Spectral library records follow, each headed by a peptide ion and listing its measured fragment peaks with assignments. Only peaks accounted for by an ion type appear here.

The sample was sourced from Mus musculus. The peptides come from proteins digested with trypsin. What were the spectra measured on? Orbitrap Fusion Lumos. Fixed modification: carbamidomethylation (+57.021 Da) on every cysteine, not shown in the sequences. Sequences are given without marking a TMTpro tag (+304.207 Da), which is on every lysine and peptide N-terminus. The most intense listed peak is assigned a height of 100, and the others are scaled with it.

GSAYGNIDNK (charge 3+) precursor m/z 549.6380
136.075 71 imm(Y)
172.071 6 internal GN
305.214 45 tag ion
335.134 4 internal YGN
362.235 7 b1
421.273 3 a2
431.257 6 b2-H2O
449.267 24 b2
451.319 100 y1
492.309 18 a3
502.294 6 b3-H2O
520.304 85 b3
565.362 28 y2
655.373 14 a4
662.378 4 y3-H2O
663.362 8 y3-NH3
680.389 37 y3
683.367 31 b4
740.389 43 b5
826.436 12 a6
854.430 55 b6
Certainty: 99%